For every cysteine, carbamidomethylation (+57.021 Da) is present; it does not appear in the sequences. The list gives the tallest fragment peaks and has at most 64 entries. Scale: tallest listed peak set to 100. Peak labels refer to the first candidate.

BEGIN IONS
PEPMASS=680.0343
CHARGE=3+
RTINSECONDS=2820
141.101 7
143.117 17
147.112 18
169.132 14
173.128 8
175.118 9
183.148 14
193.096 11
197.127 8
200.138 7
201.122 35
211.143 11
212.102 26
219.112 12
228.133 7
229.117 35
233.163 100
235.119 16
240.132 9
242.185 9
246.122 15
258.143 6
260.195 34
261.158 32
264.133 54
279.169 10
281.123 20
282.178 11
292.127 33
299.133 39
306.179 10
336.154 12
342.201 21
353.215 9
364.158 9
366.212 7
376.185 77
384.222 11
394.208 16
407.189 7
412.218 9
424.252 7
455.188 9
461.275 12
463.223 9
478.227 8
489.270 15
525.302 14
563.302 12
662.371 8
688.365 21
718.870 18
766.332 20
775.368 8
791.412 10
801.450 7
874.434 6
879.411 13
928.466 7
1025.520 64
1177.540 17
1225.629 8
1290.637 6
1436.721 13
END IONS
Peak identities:
147.112 y1 +K
260.195 y2 +I
563.302 y5 +TSD
662.371 y6 +V
791.412 y7 +E
928.466 y8 +H
1025.520 y9 +P
1225.629 y11 +SL
1436.721 y13 +PN
718.870 y13 2+
261.158 b2 +FI
376.185 b3 +D
489.270 b4 +L
242.185 y2-H2O
233.163 a2
461.275 a4
281.123 int(PNS-H2O)
299.133 int(PNS)
342.201 int(IDL)
364.158 int(PHE)
412.218 int(IPNS)
Candidate: FIDLIPNSLPHEVTSDIK 99%
Modified residues: none | Calculated monoisotopic mass: 2037.0783 Da | Explained intensity: 47% | Bonds covered: 12 of 17 | Observed mass: 2037.081 Da | Residues the ladder does not order: F1-I2, P6-N7, S8-L9, T14-D16

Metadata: Conditions of this sample: genotype: wild type. The proteins were cleaved with trypsin. Frag. method: HCD.